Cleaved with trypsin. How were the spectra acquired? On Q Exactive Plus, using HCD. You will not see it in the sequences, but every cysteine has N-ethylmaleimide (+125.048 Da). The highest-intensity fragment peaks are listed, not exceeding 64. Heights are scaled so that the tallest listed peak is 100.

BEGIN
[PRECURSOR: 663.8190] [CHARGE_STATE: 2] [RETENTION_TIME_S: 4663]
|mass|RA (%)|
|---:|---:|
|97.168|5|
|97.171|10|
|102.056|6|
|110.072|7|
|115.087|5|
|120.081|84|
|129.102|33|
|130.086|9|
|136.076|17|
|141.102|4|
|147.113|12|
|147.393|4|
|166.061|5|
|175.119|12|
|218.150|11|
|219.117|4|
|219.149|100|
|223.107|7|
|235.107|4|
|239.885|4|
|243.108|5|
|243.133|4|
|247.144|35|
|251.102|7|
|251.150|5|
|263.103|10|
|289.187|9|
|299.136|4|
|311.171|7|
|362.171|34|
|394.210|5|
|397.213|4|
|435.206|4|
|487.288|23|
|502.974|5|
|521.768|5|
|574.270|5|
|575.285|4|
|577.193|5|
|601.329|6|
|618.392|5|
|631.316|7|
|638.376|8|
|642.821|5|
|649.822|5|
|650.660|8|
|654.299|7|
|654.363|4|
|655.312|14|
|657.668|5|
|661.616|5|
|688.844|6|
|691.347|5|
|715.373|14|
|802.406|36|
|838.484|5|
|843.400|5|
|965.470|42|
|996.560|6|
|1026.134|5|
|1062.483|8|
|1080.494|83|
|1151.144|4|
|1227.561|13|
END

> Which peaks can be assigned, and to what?
120.081 = imm. F; 129.102 = y1-H2O; 130.086 = y1-NH3; 136.076 = imm. Y; 147.113 = y1; 218.150 = y2; 219.149 = a2; 223.107 = int(YS-CO); 235.107 = int(FD-CO); 247.144 = b2; 251.102 = int(YS); 263.103 = int(FD); 289.187 = y3; 362.171 = b3; 487.288 = y5; 601.329 = y6; 655.312 = parent-NH3^2; 715.373 = y7; 802.406 = y8; 965.470 = y9; 1062.483 = y10-H2O; 1080.494 = y10; 1227.561 = y11

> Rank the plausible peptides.
* VFDYSNNPTAAK	99%

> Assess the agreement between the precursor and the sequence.
Calculated m/z: 663.8199; error: -1.3 ppm.

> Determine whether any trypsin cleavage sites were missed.
Zero missed sites.

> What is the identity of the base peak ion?
m/z 219.149 = a2; the first 2 residues (VF), charge 1+, minus CO.